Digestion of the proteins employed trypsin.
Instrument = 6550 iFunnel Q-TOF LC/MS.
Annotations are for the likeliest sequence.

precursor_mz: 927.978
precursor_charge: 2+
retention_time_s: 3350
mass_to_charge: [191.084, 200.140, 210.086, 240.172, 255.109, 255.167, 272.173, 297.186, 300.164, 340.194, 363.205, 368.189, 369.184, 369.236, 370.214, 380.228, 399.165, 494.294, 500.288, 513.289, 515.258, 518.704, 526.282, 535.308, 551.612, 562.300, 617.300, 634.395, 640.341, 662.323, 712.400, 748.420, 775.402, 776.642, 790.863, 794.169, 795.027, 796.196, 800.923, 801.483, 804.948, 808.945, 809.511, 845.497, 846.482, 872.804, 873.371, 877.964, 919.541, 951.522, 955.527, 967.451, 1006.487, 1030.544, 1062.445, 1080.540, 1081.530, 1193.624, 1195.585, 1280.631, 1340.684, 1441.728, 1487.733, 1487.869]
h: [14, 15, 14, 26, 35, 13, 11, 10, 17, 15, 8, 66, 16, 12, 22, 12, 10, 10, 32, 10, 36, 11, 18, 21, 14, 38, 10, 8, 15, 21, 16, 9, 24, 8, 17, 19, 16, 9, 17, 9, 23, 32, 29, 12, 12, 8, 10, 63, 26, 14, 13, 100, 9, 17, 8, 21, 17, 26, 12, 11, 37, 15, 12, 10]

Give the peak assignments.
y4 494.294
y8 967.451
y9 1080.540
y10 1193.624
y11 1340.684
y12 1487.733
y13^2 800.923
y15^2 877.964
b3 255.109
b4 368.189
b5 515.258
b6 662.323
b7 775.402
a4 340.194
internal PGLFF 562.300

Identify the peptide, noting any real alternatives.
[Carbamyl]-GPGLFFILPC[Carbamidomethyl]TDSFIK [90%]

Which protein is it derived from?
Stomatin (STOM, P27105), residues 78 to 93.

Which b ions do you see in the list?
b3, b4, b5, b6 and b7.